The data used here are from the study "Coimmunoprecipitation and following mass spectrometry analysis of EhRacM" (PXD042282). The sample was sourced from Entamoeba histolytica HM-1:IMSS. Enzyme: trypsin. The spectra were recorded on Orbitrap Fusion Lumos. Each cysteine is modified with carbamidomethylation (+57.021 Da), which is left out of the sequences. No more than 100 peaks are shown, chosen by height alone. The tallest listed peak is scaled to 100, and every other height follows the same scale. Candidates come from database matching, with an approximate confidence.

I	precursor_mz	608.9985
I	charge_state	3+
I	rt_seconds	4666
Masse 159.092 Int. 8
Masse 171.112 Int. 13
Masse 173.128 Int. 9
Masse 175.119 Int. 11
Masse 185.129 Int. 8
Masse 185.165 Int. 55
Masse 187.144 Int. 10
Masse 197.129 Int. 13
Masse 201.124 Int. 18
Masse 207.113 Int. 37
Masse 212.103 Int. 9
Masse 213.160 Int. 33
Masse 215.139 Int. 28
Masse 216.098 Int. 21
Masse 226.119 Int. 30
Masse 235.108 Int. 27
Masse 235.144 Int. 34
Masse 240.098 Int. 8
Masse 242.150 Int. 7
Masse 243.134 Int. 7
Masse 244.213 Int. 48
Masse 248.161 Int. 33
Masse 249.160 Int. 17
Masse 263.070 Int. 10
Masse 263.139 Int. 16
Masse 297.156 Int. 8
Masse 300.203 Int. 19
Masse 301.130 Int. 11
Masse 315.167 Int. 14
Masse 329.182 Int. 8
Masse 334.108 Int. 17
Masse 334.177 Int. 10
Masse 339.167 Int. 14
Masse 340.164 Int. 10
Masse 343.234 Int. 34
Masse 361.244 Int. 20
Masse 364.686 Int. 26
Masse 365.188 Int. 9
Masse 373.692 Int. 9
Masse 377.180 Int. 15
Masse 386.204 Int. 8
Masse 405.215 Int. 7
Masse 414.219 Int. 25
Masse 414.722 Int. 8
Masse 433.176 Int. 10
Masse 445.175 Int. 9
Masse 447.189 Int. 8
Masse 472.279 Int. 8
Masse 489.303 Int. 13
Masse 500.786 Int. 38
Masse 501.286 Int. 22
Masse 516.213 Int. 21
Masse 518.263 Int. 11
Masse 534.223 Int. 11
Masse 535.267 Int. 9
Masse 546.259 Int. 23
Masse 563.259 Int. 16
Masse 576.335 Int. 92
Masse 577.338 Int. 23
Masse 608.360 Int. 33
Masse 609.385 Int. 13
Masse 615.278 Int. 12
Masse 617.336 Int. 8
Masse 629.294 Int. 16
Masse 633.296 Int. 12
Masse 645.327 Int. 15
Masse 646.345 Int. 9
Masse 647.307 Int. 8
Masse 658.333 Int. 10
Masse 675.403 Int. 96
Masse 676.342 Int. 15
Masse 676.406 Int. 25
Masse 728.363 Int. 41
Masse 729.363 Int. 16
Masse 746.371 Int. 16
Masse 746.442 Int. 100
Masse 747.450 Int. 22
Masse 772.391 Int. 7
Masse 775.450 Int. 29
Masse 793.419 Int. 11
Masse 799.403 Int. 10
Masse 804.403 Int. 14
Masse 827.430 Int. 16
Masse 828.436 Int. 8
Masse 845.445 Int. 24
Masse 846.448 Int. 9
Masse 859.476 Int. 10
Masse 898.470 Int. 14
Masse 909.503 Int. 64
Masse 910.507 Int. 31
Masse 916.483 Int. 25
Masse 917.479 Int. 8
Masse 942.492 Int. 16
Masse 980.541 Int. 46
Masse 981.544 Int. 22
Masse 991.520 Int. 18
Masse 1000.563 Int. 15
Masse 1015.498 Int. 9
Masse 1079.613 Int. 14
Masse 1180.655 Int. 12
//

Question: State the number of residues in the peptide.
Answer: 17 residues in total.

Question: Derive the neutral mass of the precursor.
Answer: The neutral mass is 1823.974 Da, from (m/z − 1.00728) × 3.

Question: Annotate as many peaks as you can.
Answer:
* 248.16 = y2 +TK
* 361.24 = y3 +I
* 489.30 = y4 +Q
* 576.34 = y5 +S
* 675.40 = y6 +V
* 746.44 = y7 +A
* 909.50 = y8 +Y
* 980.54 = y9 +A
* 1079.61 = y10 +V
* 1180.66 = y11 +T
* 213.16 = b2 +VL
* 546.26 = b5 +ADM(ox)
* 645.33 = b6 +V
* 746.37 = b7 +T
* 845.45 = b8 +V
* 916.48 = b9 +A
* 343.23 = y3-H2O
* 472.28 = y4-NH3
* 728.36 = b7-H2O
* 827.43 = b8-H2O
* 898.47 = b9-H2O
* 185.17 = a2
* 518.26 = a5
* 617.34 = a6
* 171.11 = VA internal
* 173.13 = VT-CO internal
* 185.13 = LA internal
* 187.14 = IT-CO internal
* 197.13 = IT-H2O internal
* 201.12 = VT internal
* 207.11 = AY-CO internal
* 215.14 = IT internal
* 216.10 = SQ internal
* 235.11 = AY internal
* 242.15 = QI internal
* 263.07 = DM(ox) internal
* 297.16 = VSQ-H2O internal
* 315.17 = VSQ internal
* 329.18 = SQI internal
* 334.11 = ADM(ox) internal
* 334.18 = VAY internal
* 386.20 = AVSQ internal
* 405.22 = VAYA internal
* 433.18 = ADM(ox)V internal
* 447.19 = LADM(ox) internal
* 577.34 = y5 isotope
* 676.41 = y6 isotope
* 729.36 = b7-H2O isotope
* 747.45 = y7 isotope
* 828.44 = b8-H2O isotope
* 846.45 = b8 isotope
* 910.51 = y8 isotope
* 917.48 = b9 isotope
* 981.54 = y9 isotope

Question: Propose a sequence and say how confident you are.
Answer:
1. VLADM(ox)VTVAYAVSQITK (0.99)

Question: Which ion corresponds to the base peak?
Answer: The signal at m/z 746.442 is annotated y7: the last 7 residues (AVSQITK), charge 1+.

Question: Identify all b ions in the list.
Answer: b2, b5, b6, b7, b8 and b9.

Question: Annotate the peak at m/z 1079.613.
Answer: That peak, m/z 1079.613, is y10: the last 10 residues (VAYAVSQITK), charge 1+.